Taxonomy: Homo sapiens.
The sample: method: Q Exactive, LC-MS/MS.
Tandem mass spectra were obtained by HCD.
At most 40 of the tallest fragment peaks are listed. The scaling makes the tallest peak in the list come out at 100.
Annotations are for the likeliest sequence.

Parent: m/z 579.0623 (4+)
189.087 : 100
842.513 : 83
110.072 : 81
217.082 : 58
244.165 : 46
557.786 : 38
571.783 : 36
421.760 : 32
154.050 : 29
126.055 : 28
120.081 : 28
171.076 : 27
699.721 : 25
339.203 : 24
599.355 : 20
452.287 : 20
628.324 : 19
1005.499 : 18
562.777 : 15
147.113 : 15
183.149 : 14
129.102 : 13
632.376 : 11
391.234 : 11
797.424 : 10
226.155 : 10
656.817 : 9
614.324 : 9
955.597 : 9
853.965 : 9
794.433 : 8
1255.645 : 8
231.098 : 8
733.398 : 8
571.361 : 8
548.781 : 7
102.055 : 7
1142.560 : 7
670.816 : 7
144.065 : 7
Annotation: y1 +K = 147.113, y2 +P = 244.165, y3 +F = 391.234, y5 +QL = 632.376, y7 +PI = 842.513, y7^2+ = 421.760, y8 +L = 955.597, y18^3+ = 699.721, b2 +SE = 217.082, y1-18 = 129.102, y2-18 = 226.155, b12-18^2+ = 670.816, a2 = 189.087, int(ET) = 231.098, int(PIQ) = 339.203, int(LPIQ) = 452.287, int(PIQLF) = 599.355, immonium E = 102.055, immonium H = 110.072, immonium F = 120.081
Shortlist: {"SETESPRLFSSHLPIQLFPK": "probable"}
Modified residues: none; Matched intensity: 66%; Bond coverage: 7 of 19; Protein match: Sulfotransferase 2A1 (SULT2A1, Q06520); Protein positions: 88-107; Precursor neutral mass: 2312.220 Da